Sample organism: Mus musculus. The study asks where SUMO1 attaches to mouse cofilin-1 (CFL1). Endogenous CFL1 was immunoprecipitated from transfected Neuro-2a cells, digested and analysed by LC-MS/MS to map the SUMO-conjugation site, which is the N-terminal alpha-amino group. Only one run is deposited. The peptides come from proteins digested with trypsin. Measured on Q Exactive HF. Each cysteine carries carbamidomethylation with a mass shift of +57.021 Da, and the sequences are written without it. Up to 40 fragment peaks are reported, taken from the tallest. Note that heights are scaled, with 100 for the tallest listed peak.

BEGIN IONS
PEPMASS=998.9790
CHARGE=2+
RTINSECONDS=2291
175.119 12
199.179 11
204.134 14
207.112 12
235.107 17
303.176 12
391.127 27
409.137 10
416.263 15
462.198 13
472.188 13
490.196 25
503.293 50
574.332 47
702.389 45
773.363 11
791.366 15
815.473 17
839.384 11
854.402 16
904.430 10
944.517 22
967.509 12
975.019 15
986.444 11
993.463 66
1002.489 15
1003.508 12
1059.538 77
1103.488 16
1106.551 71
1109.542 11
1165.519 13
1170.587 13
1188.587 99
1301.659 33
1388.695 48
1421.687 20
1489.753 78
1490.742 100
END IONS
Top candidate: SSM[Oxidation]SVTSLEDELQASIQR
Certainty: 99%
Modified residues: oxidation on M3 | Elemental formula: C80H137N23O34S | Calculated monoisotopic mass: 1995.9419 Da | Precursor error: +0.8 ppm | Matched intensity: 57% | Backbone bonds with an ion: 14 of 17 | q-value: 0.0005 | From protein: Sideroflexin-1 (Sfxn1, Q99JR1) | Position in protein: 291-308 | Observed mass: 1995.943 Da | Residues whose order the peaks leave open: S1-S4
Annotation: y1 175.119 | y2 303.176 | b4-H2O 391.127 | b4 409.137 | y3 416.263 | b5-H2O 490.196 | y4 503.293 | y5 574.332 | y6 702.389 | b8-H2O 791.366 | y7 815.473 | y8 944.517 | y9 1059.538 | y10-H2O 1170.587 | y10 1188.587 | y11 1301.659 | y12 1388.695 | y13 1489.753